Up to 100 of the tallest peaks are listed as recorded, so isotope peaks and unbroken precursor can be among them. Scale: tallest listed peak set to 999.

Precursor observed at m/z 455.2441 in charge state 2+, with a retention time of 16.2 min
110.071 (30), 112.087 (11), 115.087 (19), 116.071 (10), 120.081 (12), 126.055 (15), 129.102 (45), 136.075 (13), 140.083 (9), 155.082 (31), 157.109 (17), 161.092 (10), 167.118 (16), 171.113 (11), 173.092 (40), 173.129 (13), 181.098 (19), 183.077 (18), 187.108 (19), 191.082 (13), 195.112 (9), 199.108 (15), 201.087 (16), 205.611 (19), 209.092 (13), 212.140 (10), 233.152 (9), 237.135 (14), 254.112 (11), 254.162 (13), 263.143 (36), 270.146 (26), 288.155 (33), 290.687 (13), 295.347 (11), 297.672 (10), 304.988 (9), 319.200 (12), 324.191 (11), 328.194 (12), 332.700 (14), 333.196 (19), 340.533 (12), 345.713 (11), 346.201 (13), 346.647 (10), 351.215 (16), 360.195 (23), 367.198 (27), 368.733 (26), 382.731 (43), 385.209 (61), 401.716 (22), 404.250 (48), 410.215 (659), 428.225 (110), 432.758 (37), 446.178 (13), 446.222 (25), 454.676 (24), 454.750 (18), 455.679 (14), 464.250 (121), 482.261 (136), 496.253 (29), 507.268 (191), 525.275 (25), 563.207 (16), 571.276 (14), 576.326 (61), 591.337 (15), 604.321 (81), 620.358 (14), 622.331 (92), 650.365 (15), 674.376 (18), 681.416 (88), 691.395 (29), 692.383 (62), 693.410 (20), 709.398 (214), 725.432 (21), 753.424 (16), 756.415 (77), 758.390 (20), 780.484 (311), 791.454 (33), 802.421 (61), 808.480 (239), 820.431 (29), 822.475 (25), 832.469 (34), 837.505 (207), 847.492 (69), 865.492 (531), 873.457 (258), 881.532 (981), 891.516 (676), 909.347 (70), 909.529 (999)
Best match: EAARPPPTA, firm, 99%
PTMs: none
Calculated monoisotopic mass: 908.4716 Da
Cleavages seen: 6 of 8
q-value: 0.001
From protein: Pyridine nucleotide-disulfide oxidoreductase domain-containing protein 1 (PYROXD1, Q8WU10)
Protein positions: 2-10
Fragment matches:
- 112.087: imm R-NH3
- 173.092: a2
- 183.077: b2-H2O
- 201.087: b2
- 205.611: b4-H2O²⁺
- 254.112: b3-H2O
- 263.143: b5²⁺
- 270.146: y3-H2O
- 288.155: y3
- 346.201: y7-H2O²⁺
- 351.215: int. RPP
- 360.195: b7²⁺
- 367.198: y4-H2O
- 385.209: y4
- 401.716: b8-H2O²⁺
- 410.215: b4-H2O
- 428.225: b4
- 464.250: y5-H2O
- 482.261: y5
- 507.268: b5-H2O
- 525.275: b5
- 604.321: b6-H2O
- 620.358: y6-H2O
- 622.331: b6
- 691.395: y7-H2O
- 709.398: y7
- 802.421: b8-H2O
- 820.431: b8

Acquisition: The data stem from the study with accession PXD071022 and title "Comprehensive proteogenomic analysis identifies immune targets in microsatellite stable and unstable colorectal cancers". Derived from Homo sapiens. No protease was used to prepare these peptides. Instrument of acquisition: Orbitrap Ascend.